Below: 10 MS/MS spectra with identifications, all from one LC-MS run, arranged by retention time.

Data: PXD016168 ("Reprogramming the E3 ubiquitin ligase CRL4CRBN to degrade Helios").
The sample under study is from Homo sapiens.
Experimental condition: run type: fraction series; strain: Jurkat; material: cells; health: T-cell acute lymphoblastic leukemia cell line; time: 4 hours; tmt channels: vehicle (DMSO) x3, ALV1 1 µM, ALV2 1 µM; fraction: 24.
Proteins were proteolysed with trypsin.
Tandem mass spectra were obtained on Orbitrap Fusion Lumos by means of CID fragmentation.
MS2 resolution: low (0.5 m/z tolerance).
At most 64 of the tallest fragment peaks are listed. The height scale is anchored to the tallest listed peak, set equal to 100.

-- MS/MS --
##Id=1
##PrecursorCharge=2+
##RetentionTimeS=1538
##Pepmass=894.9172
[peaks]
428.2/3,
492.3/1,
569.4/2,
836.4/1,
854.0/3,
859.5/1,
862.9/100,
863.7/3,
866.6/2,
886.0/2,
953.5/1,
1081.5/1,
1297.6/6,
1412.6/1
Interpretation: [TMT6plex]-M[Oxidation]DSEQSPSIGYSSR - 0.90
Theoretical neutral mass: 1787.8199 Da
Bonds covered: 3 of 13
Protein match: Endoribonuclease Dicer (DICER1, Q9UPY3)
Species: Homo sapiens
Peak annotations: 1297.6 y12, 569.4 y5, 836.4 b5, 953.5 y9, 492.3 b2

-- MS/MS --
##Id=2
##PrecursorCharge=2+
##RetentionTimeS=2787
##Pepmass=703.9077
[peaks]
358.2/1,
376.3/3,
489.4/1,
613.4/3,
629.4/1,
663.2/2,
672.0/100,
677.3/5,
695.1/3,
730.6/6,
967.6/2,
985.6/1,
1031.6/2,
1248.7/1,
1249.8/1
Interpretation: [TMT6plex]-QM[Oxidation]GDQLIK[TMT6plex] - 0.90
Theoretical neutral mass: 1405.8005 Da
Bonds covered: 3 of 7
Protein match: Nesprin-2 (SYNE2, Q8WXH0)
Species: Homo sapiens
Peak annotations: 730.6 y4, 677.3 b4, 376.3 y1, 695.1 prec-H2O++, 489.4 y2

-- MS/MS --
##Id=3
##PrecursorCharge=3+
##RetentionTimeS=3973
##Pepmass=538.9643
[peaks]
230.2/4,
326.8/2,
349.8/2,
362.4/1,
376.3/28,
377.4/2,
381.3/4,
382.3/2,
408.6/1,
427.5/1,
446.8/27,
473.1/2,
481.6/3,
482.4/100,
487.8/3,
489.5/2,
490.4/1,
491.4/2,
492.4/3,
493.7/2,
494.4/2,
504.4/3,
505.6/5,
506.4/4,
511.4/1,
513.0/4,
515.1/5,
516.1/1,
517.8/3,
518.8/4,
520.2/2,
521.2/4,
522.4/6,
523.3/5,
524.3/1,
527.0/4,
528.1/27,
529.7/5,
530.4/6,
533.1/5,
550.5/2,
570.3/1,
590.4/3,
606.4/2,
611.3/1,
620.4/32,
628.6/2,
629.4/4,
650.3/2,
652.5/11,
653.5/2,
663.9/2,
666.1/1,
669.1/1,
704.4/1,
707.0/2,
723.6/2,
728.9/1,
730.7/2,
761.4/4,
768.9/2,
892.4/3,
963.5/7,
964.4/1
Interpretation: [TMT6plex]-M[Oxidation]QQAGMALYK[TMT6plex] - 0.99
Theoretical neutral mass: 1613.8675 Da
Bonds covered: 4 of 9
Protein match: N-alpha-acetyltransferase 25, NatB auxiliary subunit (NAA25, Q14CX7)
Species: Homo sapiens
Peak annotations: 482.4 b7++, 376.3 y1, 446.8 b6++, 652.5 y3, 963.5 b7, 522.4 y2-NH3, 381.3 b5++, 761.4 b5, 892.4 b6, 326.8 y3++, 377.4 y1 iso1, 653.5 y3 iso1, 964.4 b7 iso1

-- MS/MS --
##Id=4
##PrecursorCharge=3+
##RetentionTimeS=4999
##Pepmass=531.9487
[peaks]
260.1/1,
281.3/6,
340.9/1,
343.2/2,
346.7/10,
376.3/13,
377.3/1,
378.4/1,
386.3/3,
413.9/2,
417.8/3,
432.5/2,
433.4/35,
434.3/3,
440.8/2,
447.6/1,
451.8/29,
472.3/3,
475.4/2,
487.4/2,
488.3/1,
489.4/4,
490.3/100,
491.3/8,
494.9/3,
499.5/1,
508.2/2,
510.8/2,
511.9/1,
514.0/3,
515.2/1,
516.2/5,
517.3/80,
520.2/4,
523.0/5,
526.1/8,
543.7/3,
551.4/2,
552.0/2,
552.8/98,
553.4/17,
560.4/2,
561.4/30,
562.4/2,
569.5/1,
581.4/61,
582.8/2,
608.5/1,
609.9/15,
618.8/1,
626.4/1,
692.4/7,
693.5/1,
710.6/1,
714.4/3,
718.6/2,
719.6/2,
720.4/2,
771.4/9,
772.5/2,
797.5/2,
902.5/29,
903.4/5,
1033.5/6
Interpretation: [TMT6plex]-LGPGC[Carbamidomethyl]GMMAGGK[TMT6plex] - 0.99
Theoretical neutral mass: 1592.8243 Da
Bonds covered: 7 of 11
Protein match: Elongator complex protein 4 (ELP4, Q96EB1)
Species: Homo sapiens
Peak annotations: 490.3 y3, 552.8 b9++, 517.3 b8++, 581.4 b10++, 433.4 y2, 561.4 y4, 451.8 b7++, 902.5 b7, 609.9 b11++, 376.3 y1, 346.7 y5++, 771.4 b6, 526.1 prec-H2O+++, 491.3 y3 iso1, 692.4 y5, 281.3 y4++, 1033.5 b8, 903.4 b7 iso1, 386.3 b6++, 472.3 y3-H2O, 714.4 b5, 434.3 y2 iso1, 562.4 y4 iso1, 772.5 b6 iso1, 693.5 y5 iso1, 377.3 y1 iso1

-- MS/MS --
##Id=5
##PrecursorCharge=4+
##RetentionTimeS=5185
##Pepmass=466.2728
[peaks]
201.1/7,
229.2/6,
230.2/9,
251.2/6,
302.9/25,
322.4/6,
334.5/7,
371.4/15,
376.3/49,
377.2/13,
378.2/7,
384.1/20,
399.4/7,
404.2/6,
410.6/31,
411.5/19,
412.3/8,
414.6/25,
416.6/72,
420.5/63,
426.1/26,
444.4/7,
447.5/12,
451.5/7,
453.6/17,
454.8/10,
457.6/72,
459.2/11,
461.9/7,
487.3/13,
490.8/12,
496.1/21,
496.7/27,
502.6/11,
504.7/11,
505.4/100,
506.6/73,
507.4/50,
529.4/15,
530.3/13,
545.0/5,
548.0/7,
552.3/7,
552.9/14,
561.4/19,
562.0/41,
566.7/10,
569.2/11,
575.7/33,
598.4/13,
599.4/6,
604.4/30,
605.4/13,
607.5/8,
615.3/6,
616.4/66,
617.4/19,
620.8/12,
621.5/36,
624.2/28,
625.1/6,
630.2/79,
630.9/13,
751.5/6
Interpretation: [TMT6plex]-WLSPHSALHVEK[TMT6plex] - 0.99
Theoretical neutral mass: 1861.0616 Da
Bonds covered: 8 of 11
Protein match: Run domain Beclin-1-interacting and cysteine-rich domain-containing protein (RUBCN, Q92622)
Species: Homo sapiens
Peak annotations: 505.4 y2, 630.2 b9++, 416.6 y9+++, 616.4 b3, 420.5 b9+++, 376.3 y1, 575.7 y8++, 604.4 y3, 624.2 y9++, 426.1 b5++, 302.9 y3++, 561.4 b8++, 617.4 b3 iso1, 529.4 b2, 371.4 y4++, 605.4 y3 iso1, 377.2 y1 iso1, 598.4 b3-H2O, 487.3 y2-H2O, 552.3 b8-H2O++, 599.4 b3-H2O iso1

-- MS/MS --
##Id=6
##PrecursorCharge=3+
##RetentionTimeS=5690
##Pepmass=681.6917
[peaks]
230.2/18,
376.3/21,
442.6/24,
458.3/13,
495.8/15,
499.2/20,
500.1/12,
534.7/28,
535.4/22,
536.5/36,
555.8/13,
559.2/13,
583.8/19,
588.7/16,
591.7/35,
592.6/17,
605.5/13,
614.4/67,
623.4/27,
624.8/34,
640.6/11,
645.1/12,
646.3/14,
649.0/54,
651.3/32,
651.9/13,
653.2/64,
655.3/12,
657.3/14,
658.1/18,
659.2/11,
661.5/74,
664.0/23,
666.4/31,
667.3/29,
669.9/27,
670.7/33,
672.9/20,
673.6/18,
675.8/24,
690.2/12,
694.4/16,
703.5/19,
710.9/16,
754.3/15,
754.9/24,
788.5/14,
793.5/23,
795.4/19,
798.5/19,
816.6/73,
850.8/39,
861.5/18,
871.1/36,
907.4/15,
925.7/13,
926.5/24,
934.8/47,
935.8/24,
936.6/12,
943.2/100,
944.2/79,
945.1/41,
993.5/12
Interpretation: [TMT6plex]-LDRPC[Carbamidomethyl]FVMTASC[Carbamidomethyl]K[TMT6plex] - 0.99
Theoretical neutral mass: 2042.0517 Da
Bonds covered: 9 of 12
Protein match: Trafficking protein particle complex subunit 14 (TRAPPC14, Q8WVR3)
Species: Homo sapiens
Peak annotations: 614.4 b3, 850.8 y12++, 536.5 y2, 624.8 b8++, 623.4 y3, 926.5 y6, 793.5 y11++, 376.3 y1, 795.4 y5, 694.4 y4, 710.9 b10++, 754.3 b11++, 458.3 b2, 559.2 b7++

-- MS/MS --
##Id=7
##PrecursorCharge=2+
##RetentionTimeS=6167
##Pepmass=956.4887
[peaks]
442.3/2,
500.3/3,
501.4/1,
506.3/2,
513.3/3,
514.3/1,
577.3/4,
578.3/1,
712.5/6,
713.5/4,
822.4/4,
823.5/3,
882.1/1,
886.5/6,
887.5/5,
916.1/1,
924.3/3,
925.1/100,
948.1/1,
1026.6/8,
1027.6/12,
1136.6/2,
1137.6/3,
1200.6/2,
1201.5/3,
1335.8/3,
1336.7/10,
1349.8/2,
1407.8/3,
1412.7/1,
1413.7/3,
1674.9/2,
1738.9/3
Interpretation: [TMT6plex]-M[Oxidation]EAPPDGAADLVPLDR - 0.90
Theoretical neutral mass: 1910.9611 Da
Bonds covered: 5 of 15
Protein match: Calmodulin-regulated spectrin-associated protein 1 (CAMSAP1, Q5T5Y3)
Species: Homo sapiens
Peak annotations: 1026.6 y10, 886.5 b6, 712.5 y6, 577.3 b3, 1335.8 y13, 500.3 y4, 506.3 b2, 1200.6 b10, 578.3 b3 iso1, 1412.7 b12, 501.4 y4 iso1

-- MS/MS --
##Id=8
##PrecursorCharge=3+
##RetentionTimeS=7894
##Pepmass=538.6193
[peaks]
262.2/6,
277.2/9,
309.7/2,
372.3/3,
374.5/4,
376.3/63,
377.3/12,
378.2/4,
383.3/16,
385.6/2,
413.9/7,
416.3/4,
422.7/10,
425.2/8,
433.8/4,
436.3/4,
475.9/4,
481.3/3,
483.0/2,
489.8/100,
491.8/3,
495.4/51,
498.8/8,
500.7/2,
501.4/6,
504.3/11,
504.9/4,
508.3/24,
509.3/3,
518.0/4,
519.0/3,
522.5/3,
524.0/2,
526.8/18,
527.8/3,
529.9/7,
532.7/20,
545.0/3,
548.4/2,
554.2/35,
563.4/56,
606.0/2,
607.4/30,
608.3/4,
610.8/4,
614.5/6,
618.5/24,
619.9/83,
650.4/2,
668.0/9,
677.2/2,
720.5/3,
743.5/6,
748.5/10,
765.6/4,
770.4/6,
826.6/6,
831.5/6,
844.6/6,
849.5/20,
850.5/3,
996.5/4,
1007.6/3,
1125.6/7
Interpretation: [TMT6plex]-SAIIETYVMDSR - 0.99
Theoretical neutral mass: 1612.8333 Da
Bonds covered: 8 of 11
Protein match: GRIP1-associated protein 1 (GRIPAP1, Q4V328)
Species: Homo sapiens
Peak annotations: 495.4 b7-H2O++, 554.2 b8++, 607.4 y5, 508.3 y4, 532.7 prec-H2O+++, 504.3 b7++, 422.7 b6++, 668.0 b10-H2O++, 262.2 y2, 844.6 b6, 826.6 b6-H2O, 770.4 y6, 501.4 b3, 614.5 b4, 743.5 b5, 436.3 y7++, 608.3 y5 iso1, 1007.6 b7, 509.3 y4 iso1, 720.5 b11++

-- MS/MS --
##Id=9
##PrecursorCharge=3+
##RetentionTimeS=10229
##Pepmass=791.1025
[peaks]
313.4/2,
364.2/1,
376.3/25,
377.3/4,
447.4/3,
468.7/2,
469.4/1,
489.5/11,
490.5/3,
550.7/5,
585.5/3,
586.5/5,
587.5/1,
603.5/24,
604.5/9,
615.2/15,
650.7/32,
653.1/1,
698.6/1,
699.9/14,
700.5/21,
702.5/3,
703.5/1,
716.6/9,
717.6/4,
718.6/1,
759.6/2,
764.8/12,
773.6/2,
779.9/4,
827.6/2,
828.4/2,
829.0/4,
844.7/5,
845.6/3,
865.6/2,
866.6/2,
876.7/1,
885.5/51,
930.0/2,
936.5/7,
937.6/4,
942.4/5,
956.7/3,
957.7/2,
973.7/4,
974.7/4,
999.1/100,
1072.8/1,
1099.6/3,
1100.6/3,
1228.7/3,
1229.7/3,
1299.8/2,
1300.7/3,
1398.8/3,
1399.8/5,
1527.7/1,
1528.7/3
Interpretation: [TMT6plex]-TTGNVYAYEAVEQLNIK[TMT6plex] - 0.99
Theoretical neutral mass: 2370.2837 Da
Bonds covered: 12 of 16
Protein match: RING-type E3 ubiquitin-protein ligase PPIL2 (PPIL2, Q13356)
Species: Homo sapiens
Peak annotations: 650.7 b10++, 376.3 y1, 603.5 y3, 615.2 b9++, 699.9 b11++, 764.8 b12++, 489.5 y2, 604.5 y3 iso1, 716.6 y4, 936.5 b7, 550.7 b8++, 844.7 y5, 973.7 y6, 937.6 b7 iso1, 377.3 y1 iso1, 717.6 y4 iso1, 1398.8 b11, 702.5 b5, 956.7 y6-NH3, 490.5 y2 iso1, 1099.6 b8, 845.6 y5 iso1, 1228.7 b9, 1229.7 b9 iso1, 865.6 b6, 1299.8 b10, 828.4 b13++, 957.7 y6-NH3 iso1, 703.5 b5 iso1, 1072.8 y7

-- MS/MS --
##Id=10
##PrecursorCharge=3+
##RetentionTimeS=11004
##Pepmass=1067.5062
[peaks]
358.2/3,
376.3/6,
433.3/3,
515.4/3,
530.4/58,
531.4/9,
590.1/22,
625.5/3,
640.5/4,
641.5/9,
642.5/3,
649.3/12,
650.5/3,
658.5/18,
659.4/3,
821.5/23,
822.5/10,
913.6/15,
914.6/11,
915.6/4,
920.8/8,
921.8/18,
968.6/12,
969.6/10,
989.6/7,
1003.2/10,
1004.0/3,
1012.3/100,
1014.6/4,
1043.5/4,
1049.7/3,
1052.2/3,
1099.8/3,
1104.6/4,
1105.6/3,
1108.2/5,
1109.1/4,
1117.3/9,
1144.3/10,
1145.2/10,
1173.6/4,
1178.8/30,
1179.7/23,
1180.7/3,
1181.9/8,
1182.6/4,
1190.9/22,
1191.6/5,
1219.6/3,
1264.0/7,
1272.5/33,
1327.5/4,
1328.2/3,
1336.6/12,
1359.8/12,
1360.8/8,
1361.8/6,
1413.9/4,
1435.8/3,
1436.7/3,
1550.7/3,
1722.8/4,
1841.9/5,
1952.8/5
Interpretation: [TMT6plex]-SVVDMDLDDTDDGDDNAPLFYQPGK[TMT6plex] - 0.99
Theoretical neutral mass: 3199.4909 Da
Bonds covered: 15 of 24
Protein match: E3 ubiquitin-protein ligase UBR5 (UBR5, O95071)
Species: Homo sapiens
Peak annotations: 1012.3 b17++, 530.4 y3, 1272.5 b21++, 1178.8 y8, 1179.7 y8 iso1, 821.5 y5, 1190.9 b20++, 590.1 y8++, 658.5 y4, 968.6 y6, 1336.6 b22++, 1003.2 b17-H2O++, 822.5 y5 iso1, 969.6 y6 iso1, 1117.3 b19++, 531.4 y3 iso1, 641.5 y4-NH3, 989.6 b7, 376.3 y1, 1108.2 b19-H2O++, 640.5 y4-H2O, 1104.6 b8, 1722.8 b14, 1550.7 b12, 625.5 y9++, 1435.8 b11, 642.5 y4-NH3 iso1, 433.3 y2, 515.4 b3, 1105.6 b8 iso1, 659.4 y4 iso1, 1219.6 b9, 1436.7 b11 iso1